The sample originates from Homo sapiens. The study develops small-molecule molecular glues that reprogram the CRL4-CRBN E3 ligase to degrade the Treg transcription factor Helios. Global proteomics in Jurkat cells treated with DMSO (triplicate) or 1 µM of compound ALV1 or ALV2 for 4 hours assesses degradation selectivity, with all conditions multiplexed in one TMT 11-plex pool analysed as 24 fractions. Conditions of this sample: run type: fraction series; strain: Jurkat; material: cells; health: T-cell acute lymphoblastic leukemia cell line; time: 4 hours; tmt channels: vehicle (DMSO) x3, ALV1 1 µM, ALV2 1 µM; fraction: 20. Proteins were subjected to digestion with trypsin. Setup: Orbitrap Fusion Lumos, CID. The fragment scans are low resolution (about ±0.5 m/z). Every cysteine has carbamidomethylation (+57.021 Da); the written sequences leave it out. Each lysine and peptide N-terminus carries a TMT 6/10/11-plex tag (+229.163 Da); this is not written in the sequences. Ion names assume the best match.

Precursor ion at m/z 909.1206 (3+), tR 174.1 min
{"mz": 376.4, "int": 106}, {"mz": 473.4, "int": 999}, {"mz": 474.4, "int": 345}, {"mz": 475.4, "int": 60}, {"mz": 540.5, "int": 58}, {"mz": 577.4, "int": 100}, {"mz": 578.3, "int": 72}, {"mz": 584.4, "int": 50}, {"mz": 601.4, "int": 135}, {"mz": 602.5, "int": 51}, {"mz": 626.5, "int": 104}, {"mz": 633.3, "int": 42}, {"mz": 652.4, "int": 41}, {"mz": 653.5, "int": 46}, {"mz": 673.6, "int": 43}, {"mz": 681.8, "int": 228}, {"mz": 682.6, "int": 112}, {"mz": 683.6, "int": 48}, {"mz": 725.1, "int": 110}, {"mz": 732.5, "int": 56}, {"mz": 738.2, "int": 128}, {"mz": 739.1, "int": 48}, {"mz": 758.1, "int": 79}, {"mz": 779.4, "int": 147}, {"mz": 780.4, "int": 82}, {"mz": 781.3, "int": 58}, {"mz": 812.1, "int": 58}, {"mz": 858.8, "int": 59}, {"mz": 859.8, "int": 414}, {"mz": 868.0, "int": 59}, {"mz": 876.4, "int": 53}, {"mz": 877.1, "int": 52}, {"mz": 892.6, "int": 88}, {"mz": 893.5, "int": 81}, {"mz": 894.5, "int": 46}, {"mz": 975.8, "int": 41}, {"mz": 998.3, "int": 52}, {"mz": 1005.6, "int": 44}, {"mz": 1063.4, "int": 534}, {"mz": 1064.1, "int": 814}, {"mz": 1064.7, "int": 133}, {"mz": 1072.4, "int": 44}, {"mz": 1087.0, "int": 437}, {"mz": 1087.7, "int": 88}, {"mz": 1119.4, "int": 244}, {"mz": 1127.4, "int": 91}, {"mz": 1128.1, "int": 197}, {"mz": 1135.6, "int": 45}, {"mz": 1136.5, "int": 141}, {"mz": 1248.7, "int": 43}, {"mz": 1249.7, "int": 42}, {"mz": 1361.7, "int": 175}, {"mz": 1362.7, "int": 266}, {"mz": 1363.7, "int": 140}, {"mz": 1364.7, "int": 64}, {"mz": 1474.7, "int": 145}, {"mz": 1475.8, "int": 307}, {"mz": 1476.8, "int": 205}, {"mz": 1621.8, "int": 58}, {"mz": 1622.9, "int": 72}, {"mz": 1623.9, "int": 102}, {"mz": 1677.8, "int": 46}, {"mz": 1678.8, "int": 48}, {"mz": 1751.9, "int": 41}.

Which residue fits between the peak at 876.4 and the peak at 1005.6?
The observed gap, 129.2, agrees with the residue mass of glutamate (E), 129.0.

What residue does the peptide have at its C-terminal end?
Lysine, K.

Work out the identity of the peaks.
376.4  y1 +K
473.4  y2 +P
601.4  y3 +Q
732.5  y4 +M
626.5  y8^2
577.4  b3 +FAE
876.4  b6 +PDS
1005.6  b7 +E
1248.7  b9 +EN
1361.7  b10 +I
681.8  b10^2
1474.7  b11 +I
738.2  b11^2
1621.8  b12 +F
1063.4  b16^2
1127.4  b17^2 +Q
584.4  y3-NH3
474.4  y2 iso1
602.5  y3 iso1
1249.7  b9 iso1
1622.9  b12 iso1

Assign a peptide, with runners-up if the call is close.
FAEPDSEENIIFEENMQPK (99%)

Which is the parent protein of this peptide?
Son of sevenless homolog 1 (SOS1, Q07889), residues 577 to 595.

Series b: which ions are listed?
b3, b6, b7, b9, b10, b11, b12, b16 and b17.

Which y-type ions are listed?
y1, y2, y3, y4 and y8.

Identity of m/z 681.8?
m/z 681.8 = b10^2; the first 10 residues (FAEPDSEENI), charge 2+.